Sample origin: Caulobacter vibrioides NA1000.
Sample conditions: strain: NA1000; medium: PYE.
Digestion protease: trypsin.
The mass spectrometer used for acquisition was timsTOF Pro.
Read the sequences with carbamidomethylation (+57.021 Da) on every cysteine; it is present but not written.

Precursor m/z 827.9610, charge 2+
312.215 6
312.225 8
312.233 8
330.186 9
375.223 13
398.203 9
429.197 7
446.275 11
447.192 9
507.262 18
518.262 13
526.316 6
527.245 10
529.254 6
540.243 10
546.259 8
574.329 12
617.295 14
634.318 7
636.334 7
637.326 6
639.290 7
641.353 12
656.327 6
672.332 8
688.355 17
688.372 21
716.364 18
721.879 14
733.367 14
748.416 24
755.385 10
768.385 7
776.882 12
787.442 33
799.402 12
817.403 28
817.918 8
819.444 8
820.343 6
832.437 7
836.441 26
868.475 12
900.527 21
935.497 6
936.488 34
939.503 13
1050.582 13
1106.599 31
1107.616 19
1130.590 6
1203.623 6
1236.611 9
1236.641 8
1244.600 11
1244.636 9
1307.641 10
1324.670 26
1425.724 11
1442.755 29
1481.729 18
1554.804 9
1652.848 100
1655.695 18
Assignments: 446.275 y4+, 574.329 y5+, 688.372 y6+, 787.442 y7+, 900.527 y8+, 1244.636 y11+, 1442.755 y13+, 721.879 y13++, 312.225 b3+, 526.316 b5+, 641.353 b6+, 755.385 b7+, 868.475 b8+, 1425.724 y13-NH3+, 819.444 parent-NH3++, 429.197 VVDD internal
Top hit: VLVVDDNLVNQTVAR [confident, 99%]
Theoretical neutral mass: 1653.9050 Da
Mass error: +1.5 ppm
Matched intensity: 24%
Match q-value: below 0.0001
Residues the ladder does not order: V1-L2, T12-R15